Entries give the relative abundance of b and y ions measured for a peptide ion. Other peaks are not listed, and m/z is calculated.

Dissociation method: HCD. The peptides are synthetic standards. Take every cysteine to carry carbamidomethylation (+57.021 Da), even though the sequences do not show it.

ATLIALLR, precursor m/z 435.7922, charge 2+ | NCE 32
173.092 : 14 [b2]
175.119 : 18 [y1]
286.176 : 3 [b3]
288.203 : 6 [y2]
399.260 : 1 [b4]
401.287 : 14 [y3]
472.324 : 100 [y4]
585.408 : 87 [y5]
698.492 : 54 [y6]
799.540 : 3 [y7]

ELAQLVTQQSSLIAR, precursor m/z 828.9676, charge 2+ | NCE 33
175.119 : 9 [y1]
243.134 : 19 [b2]
246.156 : 14 [y2]
314.171 : 7 [b3]
359.240 : 7 [y3]
442.230 : 15 [b4]
472.324 : 4 [y4]
502.280 : 1 [y9²⁺]
555.314 : 13 [b5]
559.356 : 7 [y5]
608.356 : 2 [y11²⁺]
646.388 : 16 [y6]
654.382 : 5 [b6]
755.430 : 2 [b7]
774.447 : 22 [y7]
902.505 : 23 [y8]
1003.553 : 100 [y9]
1102.621 : 63 [y10]
1215.706 : 32 [y11]
1343.764 : 8 [y12]
1414.801 : 6 [y13]

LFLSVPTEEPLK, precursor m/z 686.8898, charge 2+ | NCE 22
261.160 : 46 [b2]
357.250 : 4 [y3]
374.244 : 17 [b3]
407.221 : 2 [y7²⁺]
456.755 : 2 [y8²⁺]
461.276 : 9 [b4]
486.292 : 2 [y4]
556.814 : 9 [y10²⁺]
560.344 : 18 [b5]
630.348 : 3 [y11²⁺]
716.383 : 1 [y6]
813.435 : 100 [y7]
912.504 : 8 [y8]
999.536 : 20 [y9]
1112.620 : 17 [y10]

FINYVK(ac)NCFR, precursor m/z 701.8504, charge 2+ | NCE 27
175.119 : 7 [y1]
261.160 : 32 [b2]
322.187 : 7 [y2]
375.203 : 43 [b3]
383.687 : 1 [y5²⁺]
433.221 : 5 [y6²⁺]
482.218 : 10 [y3]
514.753 : 7 [y7²⁺]
538.266 : 15 [b4]
571.774 : 20 [y8²⁺]
596.261 : 39 [y4]
628.316 : 5 [y9²⁺]
637.334 : 6 [b5]
766.366 : 96 [y5]
807.440 : 3 [b6]
865.435 : 76 [y6]
1028.498 : 49 [y7]
1142.541 : 100 [y8]
1255.625 : 2 [y9]

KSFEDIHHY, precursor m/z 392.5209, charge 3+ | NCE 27
182.081 : 31 [y1]
216.134 : 3 [b2]
228.603 : 16 [y3²⁺]
285.145 : 92 [y4²⁺]
319.140 : 67 [y2]
342.659 : 6 [y5²⁺]
363.203 : 10 [b3]
407.180 : 7 [y6²⁺]
429.211 : 3 [b7²⁺]
456.199 : 100 [y3]
480.714 : 32 [y7²⁺]
492.245 : 8 [b4]
497.741 : 4 [b8²⁺]
524.230 : 54 [y8²⁺]
569.283 : 20 [y4]
607.272 : 46 [b5]
684.310 : 45 [y5]
720.356 : 3 [b6]
813.353 : 65 [y6]
857.415 : 15 [b7]
960.421 : 2 [y7]

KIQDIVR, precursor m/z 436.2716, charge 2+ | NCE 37
175.119 : 55 [y1]
242.186 : 6 [b2]
274.187 : 11 [y2]
370.245 : 6 [b3]
387.271 : 67 [y3]
485.272 : 8 [b4]
502.298 : 28 [y4]
630.357 : 100 [y5]
743.441 : 63 [y6]

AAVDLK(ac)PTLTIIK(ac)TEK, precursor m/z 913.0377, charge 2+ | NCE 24
242.150 : 2 [b3]
357.177 : 4 [b4]
377.203 : 2 [y3]
470.261 : 12 [b5]
547.309 : 2 [y4]
593.358 : 1 [y10²⁺]
640.366 : 23 [b6]
660.393 : 2 [y5]
678.411 : 8 [y11²⁺]
734.953 : 1 [y12²⁺]
773.477 : 2 [y6]
792.466 : 1 [y13²⁺]
842.001 : 2 [y14²⁺]
874.524 : 3 [y7]
987.608 : 1 [y8]
1088.656 : 2 [y9]
1185.709 : 100 [y10]
1355.814 : 14 [y11]
1468.899 : 2 [y12]
1583.925 : 2 [y13]

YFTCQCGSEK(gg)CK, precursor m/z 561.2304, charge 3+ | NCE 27
147.113 : 5 [y1]
307.143 : 16 [y2]
311.139 : 26 [b2]
383.182 : 5 [y5²⁺]
411.692 : 2 [y6²⁺]
412.187 : 8 [b3]
491.708 : 7 [y7²⁺]
549.281 : 19 [y3]
555.737 : 9 [y8²⁺]
572.217 : 2 [b4]
635.752 : 31 [y9²⁺]
678.324 : 17 [y4]
686.276 : 100 [y10²⁺]
700.276 : 4 [b5]
759.810 : 33 [y11²⁺]
765.356 : 21 [y5]
822.377 : 41 [y6]
917.328 : 2 [b7]
982.408 : 26 [y7]
1110.467 : 15 [y8]
1270.497 : 2 [y9]

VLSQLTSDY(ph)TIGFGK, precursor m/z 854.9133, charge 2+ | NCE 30
147.113 : 6 [y1]
204.134 : 22 [y2]
213.160 : 36 [b2]
300.192 : 8 [b3]
351.203 : 11 [y3]
408.224 : 49 [y4]
428.250 : 14 [b4]
521.308 : 17 [y5]
541.334 : 10 [b5]
584.750 : 5 [y10²⁺]
622.356 : 11 [y6]
641.292 : 2 [y11²⁺]
865.386 : 15 [y7]
980.412 : 16 [y8]
1067.444 : 67 [y9]
1168.492 : 100 [y10]
1281.576 : 43 [y11]
1496.667 : 18 [y13]

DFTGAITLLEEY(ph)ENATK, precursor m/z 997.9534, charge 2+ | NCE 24
147.113 : 9 [y1]
263.103 : 6 [b2]
492.209 : 61 [b5]
562.283 : 8 [y5]
605.293 : 45 [b6]
706.341 : 32 [b7]
805.313 : 22 [y6]
819.425 : 24 [b8]
866.906 : 9 [y15²⁺]
932.509 : 17 [b9]
934.355 : 29 [y7]
1063.398 : 47 [y8]
1176.482 : 100 [y9]
1289.566 : 47 [y10]
1390.614 : 97 [y11]
1503.698 : 27 [y12]

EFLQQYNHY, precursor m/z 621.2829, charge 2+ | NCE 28
182.081 : 19 [y1]
277.118 : 94 [b2]
319.140 : 51 [y2]
390.202 : 12 [b3]
426.685 : 15 [y6²⁺]
433.183 : 47 [y3]
483.227 : 24 [y7²⁺]
518.261 : 4 [b4]
556.762 : 3 [y8²⁺]
596.246 : 84 [y4]
646.320 : 3 [b5]
724.305 : 100 [y5]
852.363 : 90 [y6]
965.448 : 96 [y7]
1112.516 : 4 [y8]

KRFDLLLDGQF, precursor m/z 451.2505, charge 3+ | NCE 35
166.086 : 100 [y1]
274.153 : 4 [b4²⁺]
285.203 : 2 [b2]
330.695 : 11 [b5²⁺]
387.237 : 31 [b6²⁺]
443.779 : 15 [b7²⁺]
501.293 : 19 [b8²⁺]
529.803 : 6 [b9²⁺]
547.299 : 10 [b4]
593.833 : 1 [b10²⁺]
660.383 : 14 [b5]
773.467 : 23 [b6]
886.551 : 6 [b7]
1001.578 : 2 [b8]
1058.599 : 3 [b9]